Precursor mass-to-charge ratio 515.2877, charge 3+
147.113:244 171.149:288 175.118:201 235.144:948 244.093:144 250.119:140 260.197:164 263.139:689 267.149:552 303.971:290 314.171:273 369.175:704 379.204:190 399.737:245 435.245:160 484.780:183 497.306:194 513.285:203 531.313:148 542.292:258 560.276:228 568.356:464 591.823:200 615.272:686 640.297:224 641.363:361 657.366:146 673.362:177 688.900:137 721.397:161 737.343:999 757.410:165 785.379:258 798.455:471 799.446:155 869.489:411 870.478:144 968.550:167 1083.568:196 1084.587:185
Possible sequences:
#1 VYVVDVATEPRAPK | confident, 99%
Mods: none | Formula: C70H114N18O21 | Matched intensity: 43% | Cleavages seen: 8 of 13 | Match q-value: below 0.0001 | From protein: Methanethiol oxidase (SELENBP1, Q2KJ32) | Organism: Bos taurus | Precursor neutral mass: 1542.841 Da
Matched peaks: 147.113 = y1+, 235.144 = a2+, 263.139 = b2+, 314.171 = VVD internal, 435.245 = y8++, 484.780 = y9++, 542.292 = y10++, 568.356 = y5+, 591.823 = y11++, 641.363 = y12++, 657.366 = b6-H2O+, 798.455 = y7+, 869.489 = y8+, 968.550 = y9+, 1083.568 = y10+

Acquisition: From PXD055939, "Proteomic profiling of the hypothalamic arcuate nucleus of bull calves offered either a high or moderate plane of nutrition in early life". Origin (species): Bos taurus. Experimental condition: material: hypothalamic arcuate nucleus. The sample was digested using trypsin. Peptides were fragmented with HCD and the spectra were recorded on Q Exactive HF.